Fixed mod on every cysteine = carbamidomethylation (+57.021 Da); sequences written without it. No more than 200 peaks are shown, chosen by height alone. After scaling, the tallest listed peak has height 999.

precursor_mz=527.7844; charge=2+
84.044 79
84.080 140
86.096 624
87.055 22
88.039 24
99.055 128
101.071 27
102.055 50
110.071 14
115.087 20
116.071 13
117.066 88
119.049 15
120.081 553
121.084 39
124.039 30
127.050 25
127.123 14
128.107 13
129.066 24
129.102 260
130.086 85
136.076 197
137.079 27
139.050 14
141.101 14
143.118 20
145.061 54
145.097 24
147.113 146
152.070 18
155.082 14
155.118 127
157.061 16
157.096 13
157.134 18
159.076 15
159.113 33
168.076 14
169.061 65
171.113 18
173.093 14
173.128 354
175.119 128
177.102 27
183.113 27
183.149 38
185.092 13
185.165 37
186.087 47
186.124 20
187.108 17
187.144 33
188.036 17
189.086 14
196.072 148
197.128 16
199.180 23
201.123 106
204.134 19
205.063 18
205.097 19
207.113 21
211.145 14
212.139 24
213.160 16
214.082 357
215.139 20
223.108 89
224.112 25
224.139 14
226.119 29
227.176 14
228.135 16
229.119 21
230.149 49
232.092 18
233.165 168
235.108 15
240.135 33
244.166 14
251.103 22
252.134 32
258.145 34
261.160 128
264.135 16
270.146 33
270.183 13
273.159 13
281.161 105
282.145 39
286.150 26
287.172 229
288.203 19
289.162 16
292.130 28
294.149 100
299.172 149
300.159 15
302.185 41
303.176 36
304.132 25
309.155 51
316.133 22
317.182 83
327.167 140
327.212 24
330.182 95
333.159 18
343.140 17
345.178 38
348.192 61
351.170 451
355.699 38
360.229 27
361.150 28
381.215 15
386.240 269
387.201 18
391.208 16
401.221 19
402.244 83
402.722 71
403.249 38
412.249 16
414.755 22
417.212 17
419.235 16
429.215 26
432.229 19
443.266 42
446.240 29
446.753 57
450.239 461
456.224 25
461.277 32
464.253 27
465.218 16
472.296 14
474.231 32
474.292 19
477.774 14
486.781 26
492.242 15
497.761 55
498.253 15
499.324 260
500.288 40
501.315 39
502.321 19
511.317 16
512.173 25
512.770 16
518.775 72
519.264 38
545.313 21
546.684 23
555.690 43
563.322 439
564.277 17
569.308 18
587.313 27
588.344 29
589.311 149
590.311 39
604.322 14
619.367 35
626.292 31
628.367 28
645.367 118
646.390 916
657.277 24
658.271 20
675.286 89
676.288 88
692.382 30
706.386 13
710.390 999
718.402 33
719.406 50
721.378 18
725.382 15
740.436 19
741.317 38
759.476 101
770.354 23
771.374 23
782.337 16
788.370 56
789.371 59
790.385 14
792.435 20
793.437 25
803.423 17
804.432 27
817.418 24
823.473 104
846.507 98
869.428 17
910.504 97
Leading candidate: GSSIFLVGM(ox)K [99%]
Mods: oxidation on M9 | Elemental formula: C47H79N11O14S | Cleavages seen: 8 of 9 | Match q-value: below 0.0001 | Protein: Inactive shikimate kinase like 1, chloroplastic (KIW84_012463, A0A9D5GWM5) | Protein positions: 86-95 | Species: Pisum sativum | Order taken from the database: G1-S2
Peak labels: 84.08: imm(K-NH3), 86.10: imm(L/I), 117.07: a2+, 120.08: imm(F), 121.08: imm(F) isotope, 127.05: b2-H2O+, 129.10: y1-H2O+, 130.09: y1-NH3+, 145.06: b2+, 147.11: y1+, 157.10: internal-VG, 173.13: internal-SI-CO, 183.11: internal-SI-H2O, 185.17: internal-LV-CO, 201.12: internal-SI, 205.06: internal-GM(ox), 213.16: internal-LV, 214.08: b3-H2O+, 230.15: y2-CH4SO+, 232.09: b3+, 233.17: internal-IF-CO, 261.16: internal-IF, 270.18: internal-LVG, 287.17: y3-CH4SO+, 294.15: y2+, 304.13: internal-VGM(ox), 317.18: a4+, 327.17: b4-H2O+, 330.18: internal-SIF-H2O, 333.16: y3-H2O+, 345.18: b4+, 348.19: internal-SIF, 351.17: y3+, 355.70: y6++, 360.23: internal-FLV, 386.24: y4-CH4SO+, 432.23: y4-H2O+, 446.75: y8-H2O++, 450.24: y4+, 461.28: internal-SIFL, 464.25: a5+, 474.23: b5-H2O+, 492.24: b5+, 499.32: y5-CH4SO+, 518.78: p-H2O++, 563.32: y5+, 587.31: b6-H2O+, 646.39: y6-CH4SO+, 710.39: y6+, 759.48: y7-CH4SO+, 823.47: y7+, 846.51: y8-CH4SO+, 910.50: y8+

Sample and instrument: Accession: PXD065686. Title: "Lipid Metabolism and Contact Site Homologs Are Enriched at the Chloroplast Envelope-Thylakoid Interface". Source organism: Lathyrus oleraceus. Sample conditions: material: chloroplast membrane fraction; extract: sucrose gradient membrane fraction, in-gel tryptic digest. The enzyme used for digestion was trypsin. Data were collected on Orbitrap Eclipse.